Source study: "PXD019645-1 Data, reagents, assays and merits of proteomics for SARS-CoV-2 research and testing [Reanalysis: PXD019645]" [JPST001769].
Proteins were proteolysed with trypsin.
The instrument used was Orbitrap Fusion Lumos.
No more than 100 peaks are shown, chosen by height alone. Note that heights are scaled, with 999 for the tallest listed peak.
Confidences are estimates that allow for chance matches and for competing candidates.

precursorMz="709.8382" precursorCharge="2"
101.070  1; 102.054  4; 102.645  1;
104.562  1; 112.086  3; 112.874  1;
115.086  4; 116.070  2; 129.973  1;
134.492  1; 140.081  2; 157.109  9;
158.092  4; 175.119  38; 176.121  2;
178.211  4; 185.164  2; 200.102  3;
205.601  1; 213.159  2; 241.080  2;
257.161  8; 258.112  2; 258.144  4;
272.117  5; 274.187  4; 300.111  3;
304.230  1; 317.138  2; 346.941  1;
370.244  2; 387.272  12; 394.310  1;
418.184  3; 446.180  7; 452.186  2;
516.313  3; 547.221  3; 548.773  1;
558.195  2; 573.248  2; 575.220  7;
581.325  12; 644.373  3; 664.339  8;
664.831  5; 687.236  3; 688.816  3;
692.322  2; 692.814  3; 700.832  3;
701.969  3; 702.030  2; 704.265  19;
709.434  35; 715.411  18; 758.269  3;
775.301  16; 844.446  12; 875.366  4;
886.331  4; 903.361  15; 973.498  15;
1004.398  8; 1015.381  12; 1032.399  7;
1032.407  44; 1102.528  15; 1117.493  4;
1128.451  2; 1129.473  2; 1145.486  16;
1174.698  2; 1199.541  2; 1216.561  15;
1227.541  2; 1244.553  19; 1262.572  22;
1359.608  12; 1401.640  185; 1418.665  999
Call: RC(+57.02)EEEAQEIVR
Confidence: 99%
Chemical formula: C56H95N19O22S
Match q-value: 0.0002
Precursor neutral mass: 1417.662 Da
Explained peaks: 175.119: y1; 274.187: y2; 387.272: y3; 516.313: y4; 644.373: y5; 715.411: y6; 844.446: y7; 973.498: y8; 1102.528: y9; 1262.572: y10; 317.138: b2; 446.180: b3; 575.220: b4; 704.265: b5; 775.301: b6; 903.361: b7; 452.186: b7^2; 1032.407: b8; 1145.486: b9; 573.248: b9^2; 1244.553: b10; 157.109: y1-18; 158.092: y1-17; 257.161: y2-17; 370.244: y3-17; 300.111: b2-17; 558.195: b4-17; 687.236: b5-17; 758.269: b6-17; 886.331: b7-17; 1015.381: b8-17; 1128.451: b9-17; 1227.541: b10-17; 418.184: a3; 875.366: a7; 1117.493: a9; 1216.561: a10; 700.832: parent-18^2; 1418.665: parent; 101.070: imm(Q); 102.054: imm(E); 112.086: imm(R-17); 176.121: y1 isotope